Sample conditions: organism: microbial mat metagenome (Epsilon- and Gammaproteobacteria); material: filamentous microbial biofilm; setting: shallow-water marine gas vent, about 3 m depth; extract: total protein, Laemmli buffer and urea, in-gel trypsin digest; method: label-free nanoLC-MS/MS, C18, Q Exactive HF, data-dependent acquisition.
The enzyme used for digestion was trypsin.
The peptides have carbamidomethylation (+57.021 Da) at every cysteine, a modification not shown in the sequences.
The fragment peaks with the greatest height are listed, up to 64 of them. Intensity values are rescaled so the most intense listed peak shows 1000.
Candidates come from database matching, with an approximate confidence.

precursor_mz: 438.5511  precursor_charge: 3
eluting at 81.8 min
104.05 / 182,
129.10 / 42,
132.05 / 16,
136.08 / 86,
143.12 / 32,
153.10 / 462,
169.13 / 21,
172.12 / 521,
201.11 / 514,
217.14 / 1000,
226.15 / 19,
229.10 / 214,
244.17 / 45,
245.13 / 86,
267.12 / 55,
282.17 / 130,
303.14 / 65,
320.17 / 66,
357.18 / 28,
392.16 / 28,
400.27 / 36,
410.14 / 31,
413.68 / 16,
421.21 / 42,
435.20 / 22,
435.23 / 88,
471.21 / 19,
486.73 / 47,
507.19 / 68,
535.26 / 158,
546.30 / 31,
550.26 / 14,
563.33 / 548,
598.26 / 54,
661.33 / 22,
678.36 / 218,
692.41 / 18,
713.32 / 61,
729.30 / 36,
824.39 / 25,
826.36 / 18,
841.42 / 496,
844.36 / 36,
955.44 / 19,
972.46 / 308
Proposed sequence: MIPMYDYRPK
Posterior probability: 99%
Mods: none | Error: +0.5 ppm | Backbone bonds with an ion: 7 of 9 | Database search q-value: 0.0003 | Observed mass: 1312.631 Da
What each peak is: {"217.14": "a2", "563.33": "y4", "201.11": "int(PM-28)", "841.42": "y6", "972.46": "y7", "678.36": "y5", "229.10": "int(PM)", "104.05": "immonium M", "535.26": "y8(2+)", "282.17": "y4(2+)", "136.08": "immonium Y", "245.13": "b2", "507.19": "int(PMYD)", "320.17": "int(YR)", "598.26": "int(YDYR)", "486.73": "y7(2+)", "244.17": "y2", "129.10": "y1-18", "421.21": "y6(2+)", "400.27": "y3", "410.14": "int(MYD)", "546.30": "y4-17", "357.18": "y8(3+)", "392.16": "int(PMY)", "824.39": "y6-17", "661.33": "y5-17", "435.20": "int(DYR)", "955.44": "y7-17", "226.15": "y2-18", "826.36": "int(PMYDYR)"}